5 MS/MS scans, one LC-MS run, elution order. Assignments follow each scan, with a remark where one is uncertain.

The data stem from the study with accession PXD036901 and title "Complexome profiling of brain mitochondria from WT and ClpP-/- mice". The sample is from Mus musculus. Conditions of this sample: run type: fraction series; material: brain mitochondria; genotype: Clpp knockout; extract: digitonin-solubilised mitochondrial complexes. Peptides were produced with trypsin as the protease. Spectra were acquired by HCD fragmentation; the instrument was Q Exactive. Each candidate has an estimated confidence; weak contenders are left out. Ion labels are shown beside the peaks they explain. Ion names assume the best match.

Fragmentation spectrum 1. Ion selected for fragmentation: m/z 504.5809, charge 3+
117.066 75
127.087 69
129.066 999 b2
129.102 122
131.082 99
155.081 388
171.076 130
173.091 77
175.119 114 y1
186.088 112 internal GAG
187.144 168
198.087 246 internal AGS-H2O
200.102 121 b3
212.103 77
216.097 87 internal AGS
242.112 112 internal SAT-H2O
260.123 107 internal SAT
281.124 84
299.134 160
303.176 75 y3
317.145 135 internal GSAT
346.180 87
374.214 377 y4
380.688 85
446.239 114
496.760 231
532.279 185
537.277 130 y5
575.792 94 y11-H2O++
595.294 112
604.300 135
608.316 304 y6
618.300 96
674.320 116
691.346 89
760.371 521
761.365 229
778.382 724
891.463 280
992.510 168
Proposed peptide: AGAGSATLSM(+57.02)AYAGAR
How sure: 0.15
Could also be: (+57.02)-AGAGSATLSMAYAGAR (0.10)

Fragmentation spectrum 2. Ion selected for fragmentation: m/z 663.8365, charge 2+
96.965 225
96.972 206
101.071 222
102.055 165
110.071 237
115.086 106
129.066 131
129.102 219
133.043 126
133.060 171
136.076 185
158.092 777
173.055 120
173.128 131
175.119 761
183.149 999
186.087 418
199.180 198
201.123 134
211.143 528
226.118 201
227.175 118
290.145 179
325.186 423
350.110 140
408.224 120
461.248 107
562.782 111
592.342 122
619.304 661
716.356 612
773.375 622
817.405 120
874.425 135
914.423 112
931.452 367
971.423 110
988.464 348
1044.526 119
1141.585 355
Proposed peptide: no reliable match

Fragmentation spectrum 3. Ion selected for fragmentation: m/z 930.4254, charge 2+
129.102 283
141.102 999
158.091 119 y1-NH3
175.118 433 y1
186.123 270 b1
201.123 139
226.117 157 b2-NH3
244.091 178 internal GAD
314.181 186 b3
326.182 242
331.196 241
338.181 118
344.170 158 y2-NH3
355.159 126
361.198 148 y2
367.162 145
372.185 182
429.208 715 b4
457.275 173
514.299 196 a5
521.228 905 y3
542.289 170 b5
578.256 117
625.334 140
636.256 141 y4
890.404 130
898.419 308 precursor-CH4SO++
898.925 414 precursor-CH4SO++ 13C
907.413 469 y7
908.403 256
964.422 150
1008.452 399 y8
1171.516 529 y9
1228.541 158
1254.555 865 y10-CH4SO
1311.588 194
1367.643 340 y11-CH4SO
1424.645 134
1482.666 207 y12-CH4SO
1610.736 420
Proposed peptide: (+57.02)-KGADIM(+15.99)YTGTLDC(+57.02)WR
How sure: 0.60
Could also be: K(+57.02)GADIM(+15.99)YTGTLDC(+57.02)WR (0.10)

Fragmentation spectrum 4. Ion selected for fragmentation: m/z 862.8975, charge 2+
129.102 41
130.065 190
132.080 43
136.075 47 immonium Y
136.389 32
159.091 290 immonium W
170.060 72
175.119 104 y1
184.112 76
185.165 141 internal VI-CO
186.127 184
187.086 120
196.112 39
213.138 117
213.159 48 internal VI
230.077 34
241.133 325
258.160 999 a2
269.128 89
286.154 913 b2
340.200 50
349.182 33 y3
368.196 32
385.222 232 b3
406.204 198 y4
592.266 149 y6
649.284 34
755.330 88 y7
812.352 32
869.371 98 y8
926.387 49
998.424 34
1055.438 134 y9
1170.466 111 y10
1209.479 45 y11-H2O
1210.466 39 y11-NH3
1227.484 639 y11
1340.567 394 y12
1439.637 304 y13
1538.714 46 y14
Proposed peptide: WVVIGDE(+57.02)NYGEGSSR
How sure: 0.60
Could also be: WVVIGDENYGE(+57.02)GSSR (0.10)

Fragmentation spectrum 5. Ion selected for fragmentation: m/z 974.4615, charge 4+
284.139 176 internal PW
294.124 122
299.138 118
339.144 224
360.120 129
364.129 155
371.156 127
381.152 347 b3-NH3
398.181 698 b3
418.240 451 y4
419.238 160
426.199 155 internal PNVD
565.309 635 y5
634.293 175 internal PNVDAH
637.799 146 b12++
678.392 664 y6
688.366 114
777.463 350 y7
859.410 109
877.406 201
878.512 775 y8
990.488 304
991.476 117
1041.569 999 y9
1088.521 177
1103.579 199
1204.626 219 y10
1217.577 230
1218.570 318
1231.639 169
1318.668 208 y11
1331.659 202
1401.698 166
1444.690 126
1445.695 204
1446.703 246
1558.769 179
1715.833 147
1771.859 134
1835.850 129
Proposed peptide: NPWPNVDAHSGVLLQ(+0.98)YYGM(+15.99)REMNYYTVLFGVSR isolated at M+1
How sure: 0.25
Could also be: NPWPNVDAHSGVLLQYYGM(+15.99)REMNYYTVLFGVSR isolated at M+2 (0.25); NPWPNVDAHSGVLLQYYGMREM(+15.99)NYYTVLFGVSR isolated at M+2 (0.20); NPWPN(+0.98)VDAHSGVLLQYYGM(+15.99)REMNYYTVLFGVSR isolated at M+1 (0.10)